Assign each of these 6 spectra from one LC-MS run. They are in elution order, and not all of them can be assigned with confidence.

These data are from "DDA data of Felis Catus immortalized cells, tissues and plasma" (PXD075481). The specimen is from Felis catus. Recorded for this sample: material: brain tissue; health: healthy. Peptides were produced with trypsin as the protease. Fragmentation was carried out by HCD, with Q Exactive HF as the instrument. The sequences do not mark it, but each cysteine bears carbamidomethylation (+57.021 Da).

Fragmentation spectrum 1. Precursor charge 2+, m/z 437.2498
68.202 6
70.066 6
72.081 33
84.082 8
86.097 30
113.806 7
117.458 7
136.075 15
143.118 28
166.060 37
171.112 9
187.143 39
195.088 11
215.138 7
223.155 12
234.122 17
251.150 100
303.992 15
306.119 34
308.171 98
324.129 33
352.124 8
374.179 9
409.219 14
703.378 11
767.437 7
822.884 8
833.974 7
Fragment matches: y5 at 703.38, b2 +LG at 171.11, b3 +H at 308.17, a2 at 143.12, Imm-K-NH3 at 84.08, Imm-L/I at 86.10, Imm-Y at 136.08
Assignment: LGHQKYK (0.50); else anything else (0.50)

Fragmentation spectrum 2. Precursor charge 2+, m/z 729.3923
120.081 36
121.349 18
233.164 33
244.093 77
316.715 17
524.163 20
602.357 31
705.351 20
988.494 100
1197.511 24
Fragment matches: y6 at 602.36, y9 +EEQ at 988.49, b2 +EN at 244.09
Assignment: ENLLEEQGSIAVR (0.90)
Modified residues: none

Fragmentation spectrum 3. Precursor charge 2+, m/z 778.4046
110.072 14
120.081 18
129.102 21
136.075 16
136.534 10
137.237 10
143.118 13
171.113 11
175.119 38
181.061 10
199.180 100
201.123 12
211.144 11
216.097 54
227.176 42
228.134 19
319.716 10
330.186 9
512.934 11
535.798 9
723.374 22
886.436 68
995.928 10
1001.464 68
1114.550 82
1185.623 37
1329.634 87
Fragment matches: y1 +R at 175.12, y6 at 723.37, y7 +Y at 886.44, y8 +D at 1001.46, y9 +L at 1114.55, y11 +SQ at 1329.63, b2 +II at 227.18, a2 at 199.18, internal-IS at 201.12, internal-SQ at 216.10, Imm-F at 120.08, Imm-Y at 136.08
Assignment: IISQLDYSNFSIR (0.99)
Modified residues: none

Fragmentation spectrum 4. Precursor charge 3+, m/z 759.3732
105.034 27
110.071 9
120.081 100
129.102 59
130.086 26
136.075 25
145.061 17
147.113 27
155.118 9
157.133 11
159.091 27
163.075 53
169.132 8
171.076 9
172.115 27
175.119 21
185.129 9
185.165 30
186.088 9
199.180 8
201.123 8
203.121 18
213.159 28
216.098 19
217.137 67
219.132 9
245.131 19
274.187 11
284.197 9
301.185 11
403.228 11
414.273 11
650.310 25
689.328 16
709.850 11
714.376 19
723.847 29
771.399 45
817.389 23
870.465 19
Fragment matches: y1 +R at 175.12, y2 +V at 274.19, y3 +E at 403.23, y6 +PVD at 714.38, y7 +G at 771.40, y8 +V at 870.47
Assignment: GGCEAILDTGTSLMVGPVDEVR (0.90)
Modified residues: only the fixed ones

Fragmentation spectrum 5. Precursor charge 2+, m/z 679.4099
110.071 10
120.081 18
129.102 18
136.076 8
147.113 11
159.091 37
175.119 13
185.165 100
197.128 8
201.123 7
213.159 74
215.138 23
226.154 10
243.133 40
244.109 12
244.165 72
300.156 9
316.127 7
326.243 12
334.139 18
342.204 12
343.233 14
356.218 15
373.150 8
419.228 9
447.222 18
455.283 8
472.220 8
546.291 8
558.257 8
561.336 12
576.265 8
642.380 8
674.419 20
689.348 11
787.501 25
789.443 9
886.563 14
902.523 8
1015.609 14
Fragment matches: y1 +R at 175.12, y5 at 561.34, y6 +L at 674.42, y7 +L at 787.50, y8 +V at 886.56, y9 +E at 1015.61, b4 at 472.22, a2 at 129.10, internal-EVL at 342.20, internal-GWE at 373.15, Imm-W at 159.09
Assignment: VGWEVLLTTIAR (0.90)
Modified residues: none
Another precursor seems to contribute: IVLELFADIVPK, charge 2, m/z 678.90; its peaks: y1 at 147.11, b2 at 213.16, y2 at 244.17, b3 at 326.24, y3 at 343.23, b4 at 455.28, y6 at 642.38

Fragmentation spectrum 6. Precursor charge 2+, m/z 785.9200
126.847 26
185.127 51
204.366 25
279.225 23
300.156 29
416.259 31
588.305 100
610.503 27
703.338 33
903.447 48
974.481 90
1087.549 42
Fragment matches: y4 at 416.26, y6 +GD at 588.31, y7 +D at 703.34, y9 +SL at 903.45, y10 +A at 974.48, b2 +LA at 185.13
Assignment: LAVEALASLDGDLAGR (0.90)
Modified residues: none